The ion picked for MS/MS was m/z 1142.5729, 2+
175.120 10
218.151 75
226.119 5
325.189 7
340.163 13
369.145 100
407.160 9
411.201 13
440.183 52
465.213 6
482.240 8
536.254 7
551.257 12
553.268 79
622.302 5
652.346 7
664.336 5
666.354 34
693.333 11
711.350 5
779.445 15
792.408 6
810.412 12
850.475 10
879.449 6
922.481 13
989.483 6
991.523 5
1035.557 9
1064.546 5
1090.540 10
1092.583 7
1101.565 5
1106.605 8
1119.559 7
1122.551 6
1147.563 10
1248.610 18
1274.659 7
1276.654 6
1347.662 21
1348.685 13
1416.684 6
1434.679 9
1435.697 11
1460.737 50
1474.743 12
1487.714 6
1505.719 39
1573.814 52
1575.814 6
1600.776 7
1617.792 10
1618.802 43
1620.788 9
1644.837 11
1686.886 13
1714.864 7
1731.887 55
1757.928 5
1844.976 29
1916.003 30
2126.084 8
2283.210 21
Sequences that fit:
* SAPGANAAAVAEHTWALILAC[+47.9847]AK: 90%
Formula: C99H158N28O32S; Monoisotopic mass: 2283.1318 Da; Precursor error: -0.2 ppm; Neutral mass: 2283.131 Da; Residues the ladder does not order: S1-A2, P3-A8, A11-E12, A22-K23
Assigned peaks: 369.145: y_3, 553.268: y_5, 218.151: y_2, 1731.887: b_18, 440.183: y_4, 1573.814: y_14, 1618.802: b_17, 1505.719: b_16, 666.354: y_6, 1916.003: b_20, 1844.976: b_19, 1248.610: b_14, 779.445: y_7, 340.163: internal PGAN, 411.201: internal PGANA, 1474.743: y_13, 551.257: b_7-18, 810.412: b_10, 693.333: b_9-18, 1644.837: y_15, 850.475: y_8, 1090.540: y_22-17^2, 1147.563: b_13, 407.160: internal LAC[+47.9847]A, 1434.679: b_15, 2126.084: y_21, 482.240: internal PGANAA, 1119.559: a_13, 1274.659: y_11, 1714.864: b_18-17, 1600.776: b_17-18, 1487.714: b_16-18, 792.408: b_10-18, 1416.684: b_15-18, 226.119: internal APG, 622.302: b_8-18, 711.350: b_9

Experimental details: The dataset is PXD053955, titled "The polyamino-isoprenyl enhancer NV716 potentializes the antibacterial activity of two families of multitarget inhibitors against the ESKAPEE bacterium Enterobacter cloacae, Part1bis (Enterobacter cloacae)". Species: Enterobacter cloacae. Sample details: strain: ATCC 23355; material: cell lysate; extract: streptavidin enrichment of click-labelled proteins. Proteins were cut into peptides with trypsin. The experiment used Q Exactive Plus as its mass spectrometer. Where isotope peaks gave a fragment's charge, it was converted to its singly charged m/z.